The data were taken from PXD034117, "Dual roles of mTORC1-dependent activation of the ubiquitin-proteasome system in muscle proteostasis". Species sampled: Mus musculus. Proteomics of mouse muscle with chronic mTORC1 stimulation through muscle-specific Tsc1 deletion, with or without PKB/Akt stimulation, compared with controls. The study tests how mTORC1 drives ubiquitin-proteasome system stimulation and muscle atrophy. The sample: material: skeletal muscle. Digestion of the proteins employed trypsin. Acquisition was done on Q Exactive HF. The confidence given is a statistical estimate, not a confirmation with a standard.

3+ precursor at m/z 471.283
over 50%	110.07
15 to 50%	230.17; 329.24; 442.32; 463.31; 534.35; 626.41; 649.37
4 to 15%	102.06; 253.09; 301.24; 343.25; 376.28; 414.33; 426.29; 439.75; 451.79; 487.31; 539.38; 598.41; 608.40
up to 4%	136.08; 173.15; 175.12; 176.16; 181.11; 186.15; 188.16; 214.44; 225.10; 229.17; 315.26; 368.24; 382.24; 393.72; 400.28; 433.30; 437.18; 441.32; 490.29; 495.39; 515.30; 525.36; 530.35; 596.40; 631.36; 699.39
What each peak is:
376.28	y1 +K[TMT6plex]
463.31	y2 +S
534.35	y3 +A
649.37	y4 +D
393.72	y5(2+) +H
329.24	b1 +[TMT6plex]-V
442.32	b2 +L
539.38	b3 +P
626.41	b4 +S
382.24	b5(2+) +H
439.75	b6(2+) +D
631.36	y4-H2O
608.40	b4-H2O
301.24	a1
414.33	a2
598.41	a4
225.10	internal SH
253.09	internal HD
437.18	internal PSHD
110.07	immonium H
230.17	intact tag
Matches:
#1 [TMT6plex]-VLPSHDASK[TMT6plex], probability 0.99
Elemental formula: C57[13C]8H108N14[15N]2O18
Intensity explained: 85%
Cleavages seen: 8 of 8
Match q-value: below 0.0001
Protein: Filamin-C (Flnc, Q8VHX6)
Species: Mus musculus
Order not shown by the fragments: none